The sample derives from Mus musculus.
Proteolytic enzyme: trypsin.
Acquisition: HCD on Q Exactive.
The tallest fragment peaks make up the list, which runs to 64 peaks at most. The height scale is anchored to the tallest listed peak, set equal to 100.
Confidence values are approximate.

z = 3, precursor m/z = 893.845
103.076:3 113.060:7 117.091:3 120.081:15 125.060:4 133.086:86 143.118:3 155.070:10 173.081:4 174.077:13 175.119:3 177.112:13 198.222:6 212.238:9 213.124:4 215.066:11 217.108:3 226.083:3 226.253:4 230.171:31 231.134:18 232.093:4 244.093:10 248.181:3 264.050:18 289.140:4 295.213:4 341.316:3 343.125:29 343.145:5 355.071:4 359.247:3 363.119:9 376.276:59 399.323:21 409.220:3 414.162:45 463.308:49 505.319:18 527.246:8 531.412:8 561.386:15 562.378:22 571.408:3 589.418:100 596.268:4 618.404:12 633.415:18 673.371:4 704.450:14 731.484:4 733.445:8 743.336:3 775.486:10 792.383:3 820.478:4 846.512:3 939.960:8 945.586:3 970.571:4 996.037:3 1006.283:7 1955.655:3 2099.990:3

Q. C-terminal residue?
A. Lysine, K.

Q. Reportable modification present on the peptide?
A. Yes, record acetylation on the N-terminus, a TMT 6/10/11-plex tag on K9 and a TMT 6/10/11-plex tag on K22.

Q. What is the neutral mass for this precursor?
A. The value is 2678.513 Da, the product of (m/z − 1.00728) and 3.

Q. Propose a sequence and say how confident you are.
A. (ac)-GDQALSFLK(tmt)DFLAGGIAAAVSK(tmt) (confidence 99%)

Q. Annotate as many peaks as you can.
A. {"immonium F": 120.08, "b2": 215.07, "tag ion": 230.17, "b3": 343.13, "y1-NH3": 359.25, "y1": 376.28, "b4": 414.16, "y2": 463.31, "b5": 527.25, "y3": 562.38, "b6-H2O": 596.27, "y4": 633.42, "y5": 704.45, "int FLK(tmt)D": 733.45, "b7-H2O": 743.34, "y6": 775.49, "y8": 945.59}

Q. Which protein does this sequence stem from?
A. ADP/ATP translocase 1 (Slc25a4, P48962), residues 2 to 23.

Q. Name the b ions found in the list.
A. b2, b3, b4 and b5.

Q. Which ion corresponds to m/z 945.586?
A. The signal at m/z 945.586 is annotated y8: the last 8 residues (GIAAAVSK), charge 1+.